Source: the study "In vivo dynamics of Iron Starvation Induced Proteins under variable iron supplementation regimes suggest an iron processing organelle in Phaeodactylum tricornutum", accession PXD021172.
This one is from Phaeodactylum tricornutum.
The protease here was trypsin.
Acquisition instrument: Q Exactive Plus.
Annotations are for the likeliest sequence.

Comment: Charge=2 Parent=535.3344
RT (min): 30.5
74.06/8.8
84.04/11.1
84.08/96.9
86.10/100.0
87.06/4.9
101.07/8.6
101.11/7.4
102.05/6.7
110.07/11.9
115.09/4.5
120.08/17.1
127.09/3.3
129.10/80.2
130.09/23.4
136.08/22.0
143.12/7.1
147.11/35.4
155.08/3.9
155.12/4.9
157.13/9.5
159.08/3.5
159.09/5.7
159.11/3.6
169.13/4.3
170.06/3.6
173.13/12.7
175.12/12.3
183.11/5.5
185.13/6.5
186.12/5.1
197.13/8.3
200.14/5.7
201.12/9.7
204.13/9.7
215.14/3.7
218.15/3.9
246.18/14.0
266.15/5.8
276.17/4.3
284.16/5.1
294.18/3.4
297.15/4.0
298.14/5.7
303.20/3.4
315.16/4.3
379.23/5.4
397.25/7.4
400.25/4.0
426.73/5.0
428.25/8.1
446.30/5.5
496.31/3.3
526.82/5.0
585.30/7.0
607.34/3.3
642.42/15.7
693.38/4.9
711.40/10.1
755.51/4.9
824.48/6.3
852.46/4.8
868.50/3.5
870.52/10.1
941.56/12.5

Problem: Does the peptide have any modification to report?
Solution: Modifications to report: none.

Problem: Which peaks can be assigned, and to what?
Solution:
y1: 147.11
y2: 246.18
y4: 446.30
y6: 642.42
y8: 870.52
y9: 941.56
b2: 200.14
b3: 315.16
b7: 711.40
b8: 824.48
y1-H2O: 129.10
y1-NH3: 130.09
b2-NH3: 183.11
b3-H2O: 297.15
b3-NH3: 298.14
b6-NH3: 607.34
b7-H2O: 693.38
a1: 101.11
p-NH3++: 526.82
int. PVS-H2O: 266.15
int. PVS: 284.16
int. LPVS: 397.25
imm. K-NH3: 84.08
imm. L/I: 86.10

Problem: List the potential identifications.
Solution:
1) KADLPVSIVK (prob. 99%)

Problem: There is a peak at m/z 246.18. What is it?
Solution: The signal at m/z 246.18 corresponds to y2, namely the last 2 residues (VK), charge 1+.